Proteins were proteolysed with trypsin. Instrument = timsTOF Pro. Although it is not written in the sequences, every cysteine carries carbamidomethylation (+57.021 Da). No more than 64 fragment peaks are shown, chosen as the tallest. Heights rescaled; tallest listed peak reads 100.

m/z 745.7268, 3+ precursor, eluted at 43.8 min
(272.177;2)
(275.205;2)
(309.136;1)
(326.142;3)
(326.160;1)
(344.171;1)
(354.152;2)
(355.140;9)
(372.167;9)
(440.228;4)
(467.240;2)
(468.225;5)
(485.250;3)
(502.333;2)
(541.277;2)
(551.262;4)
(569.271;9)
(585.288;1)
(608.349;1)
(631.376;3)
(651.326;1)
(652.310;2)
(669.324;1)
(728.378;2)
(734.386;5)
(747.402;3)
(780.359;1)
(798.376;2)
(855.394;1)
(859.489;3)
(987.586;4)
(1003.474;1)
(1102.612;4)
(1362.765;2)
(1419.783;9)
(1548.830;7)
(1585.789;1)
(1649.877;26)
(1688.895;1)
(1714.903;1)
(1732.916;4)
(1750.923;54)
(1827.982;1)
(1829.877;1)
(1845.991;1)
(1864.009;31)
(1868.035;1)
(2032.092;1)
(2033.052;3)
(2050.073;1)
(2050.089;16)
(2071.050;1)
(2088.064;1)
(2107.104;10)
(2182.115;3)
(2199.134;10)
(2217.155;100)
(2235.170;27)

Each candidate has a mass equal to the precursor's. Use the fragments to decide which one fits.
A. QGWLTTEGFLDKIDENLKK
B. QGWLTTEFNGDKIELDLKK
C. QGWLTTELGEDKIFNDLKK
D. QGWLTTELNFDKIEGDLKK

Answer: A
Ion types: b and y; matched: 17 for A, 10 for B, 10 for C and 10 for D.

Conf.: secure, 99%
Peak labels:
275.205,y2
502.333,y4
631.376,y5
859.489,y7
987.586,y8
1102.612,y9
608.349,y10^2+
1362.765,y11
1419.783,y12
1548.830,y13
1649.877,y14
1750.923,y15
1864.009,y16
2050.089,y17
2107.104,y18
372.167,b3
485.250,b4
1732.916,y15-H2O
1845.991,y16-H2O
2032.092,y17-H2O
2033.052,y17-NH3
354.152,b3-H2O
355.140,b3-NH3
467.240,b4-H2O
468.225,b4-NH3
569.271,b5-NH3
798.376,b7-H2O
855.394,b8-H2O
1829.877,b16-H2O
2071.050,b18-H2O
344.171,a3
2235.170,prec